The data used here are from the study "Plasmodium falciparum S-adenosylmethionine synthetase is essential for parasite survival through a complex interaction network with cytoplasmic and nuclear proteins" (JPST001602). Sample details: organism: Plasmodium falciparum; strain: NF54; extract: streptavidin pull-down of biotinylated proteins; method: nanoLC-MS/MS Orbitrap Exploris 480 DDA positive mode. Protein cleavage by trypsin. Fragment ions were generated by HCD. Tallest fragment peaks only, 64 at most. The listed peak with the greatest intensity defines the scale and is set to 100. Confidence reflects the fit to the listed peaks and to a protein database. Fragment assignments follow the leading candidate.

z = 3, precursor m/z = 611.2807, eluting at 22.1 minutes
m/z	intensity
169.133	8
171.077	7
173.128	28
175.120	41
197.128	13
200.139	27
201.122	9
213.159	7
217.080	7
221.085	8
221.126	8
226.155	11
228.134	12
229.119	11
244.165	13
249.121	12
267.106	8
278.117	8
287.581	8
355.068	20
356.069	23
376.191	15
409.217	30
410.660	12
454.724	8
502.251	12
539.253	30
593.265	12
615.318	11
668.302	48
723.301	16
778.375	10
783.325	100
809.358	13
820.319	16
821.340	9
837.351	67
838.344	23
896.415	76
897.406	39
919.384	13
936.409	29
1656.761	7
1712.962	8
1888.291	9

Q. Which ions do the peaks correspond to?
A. 175.120 = y(1), 200.139 = a(2), 201.122 = LD-CO internal, 213.159 = VL internal, 228.134 = b(2), 229.119 = LD internal, 267.106 = EH internal, 376.191 = y(3), 410.660 = b(7)-NH3^2+, 539.253 = y(4), 668.302 = y(5), 723.301 = b(6), 783.325 = y(6), 809.358 = a(7), 820.319 = b(7)-NH3, 837.351 = b(7), 896.415 = y(7), 919.384 = b(8)-NH3, 936.409 = b(8)

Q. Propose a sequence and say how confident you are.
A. NLEHDNNVLDEYNSR - 99%